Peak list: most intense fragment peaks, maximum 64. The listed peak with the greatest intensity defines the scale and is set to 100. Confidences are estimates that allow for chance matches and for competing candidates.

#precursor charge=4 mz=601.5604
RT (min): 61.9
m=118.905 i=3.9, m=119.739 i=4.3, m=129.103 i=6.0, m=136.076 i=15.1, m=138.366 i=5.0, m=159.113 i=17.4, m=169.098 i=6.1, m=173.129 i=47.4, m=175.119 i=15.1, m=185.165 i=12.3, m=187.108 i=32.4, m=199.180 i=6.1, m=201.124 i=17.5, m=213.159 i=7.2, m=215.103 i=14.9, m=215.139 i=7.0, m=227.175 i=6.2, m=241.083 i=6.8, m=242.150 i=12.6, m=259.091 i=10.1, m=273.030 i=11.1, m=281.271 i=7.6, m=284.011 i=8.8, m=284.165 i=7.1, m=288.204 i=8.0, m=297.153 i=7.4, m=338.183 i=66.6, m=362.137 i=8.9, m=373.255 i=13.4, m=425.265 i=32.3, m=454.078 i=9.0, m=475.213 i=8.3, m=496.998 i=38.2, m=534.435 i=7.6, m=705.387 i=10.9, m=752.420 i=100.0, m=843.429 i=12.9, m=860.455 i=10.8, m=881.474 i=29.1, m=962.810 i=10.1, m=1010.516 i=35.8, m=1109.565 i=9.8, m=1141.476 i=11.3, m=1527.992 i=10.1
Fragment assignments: [(175.119, "y1 +R"), (288.204, "y2 +L"), (425.265, "y3 +H"), (752.420, "y6 +PMV"), (881.474, "y7 +E"), (1010.516, "y8 +E"), (1109.565, "y9 +V"), (215.103, "b2 +VD"), (187.108, "a2"), (173.129, "int LS-28"), (199.180, "int LL-28"), (201.124, "int LS"), (215.139, "int TL"), (227.175, "int LL"), (241.083, "int EE-18"), (242.150, "int LQ"), (259.091, "int EE"), (136.076, "Y immonium")]
Sequence: VDYTLSSSLLQSVEEPMVHLR
Match confidence: probable, 90%
Calculated mass: 2402.2152 Da | Mass error: -1.1 ppm | Protein match: COMM domain-containing protein 4 (COMMD4, Q9H0A8) | Location: 138-158 | Taxon: Homo sapiens | Residues whose order the peaks leave open: V1-D2, Y3-S12, P16-V18

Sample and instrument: Biological source: Homo sapiens. Enzyme: trypsin. These are HCD spectra.